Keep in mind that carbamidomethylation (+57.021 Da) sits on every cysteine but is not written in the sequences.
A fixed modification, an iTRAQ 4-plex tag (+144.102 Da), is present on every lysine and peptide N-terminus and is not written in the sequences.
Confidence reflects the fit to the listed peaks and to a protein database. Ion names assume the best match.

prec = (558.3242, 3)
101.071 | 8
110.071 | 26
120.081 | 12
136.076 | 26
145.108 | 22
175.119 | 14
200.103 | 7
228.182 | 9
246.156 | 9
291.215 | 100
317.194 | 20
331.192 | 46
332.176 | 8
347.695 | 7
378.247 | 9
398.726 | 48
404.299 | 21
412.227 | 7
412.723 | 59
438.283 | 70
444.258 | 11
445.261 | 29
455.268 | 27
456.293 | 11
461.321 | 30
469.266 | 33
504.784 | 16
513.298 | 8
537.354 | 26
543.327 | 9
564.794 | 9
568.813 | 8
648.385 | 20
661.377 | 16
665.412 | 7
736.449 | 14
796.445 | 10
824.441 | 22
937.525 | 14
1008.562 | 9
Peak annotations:
ion	m/z
y1 +K	291.22
y2 +F	438.28
y3 +V	537.35
y4 +Q	665.41
y5 +A	736.45
b3 +DKE	661.38
b3++	331.19
b4 +Y	824.44
b4++	412.72
b5 +L	937.53
b5++	469.27
b6 +A	1008.56
b6++	504.78
b7++ +Q	568.81
y4-NH3	648.39
a4	796.45
int(AQ)	200.10
imm Q	101.07
imm F	120.08
imm Y	136.08
tag ion	145.11
Call: DKEYLAQVFK
ID confidence: confident, 99%
Calculated mass: 1671.9561 Da | Precursor mass error: -3.2 ppm | Share of listed intensity explained: 64% | Backbone bonds with an ion: 7 of 9 | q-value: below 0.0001 | Protein: ATP synthase subunit s, mitochondrial (Dmac2l, Q9CRA7) | Residues: 178-187 | Species: Mus musculus | Observed mass: 1671.951 Da

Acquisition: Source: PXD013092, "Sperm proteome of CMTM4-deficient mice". Organism of origin: Mus musculus. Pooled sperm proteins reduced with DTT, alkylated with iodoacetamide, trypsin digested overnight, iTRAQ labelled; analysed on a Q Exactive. Sample conditions: material: sperm; itraq mix: Cmtm4 knockout and wild type. Digestion was done with trypsin. Spectra were acquired on Q Exactive.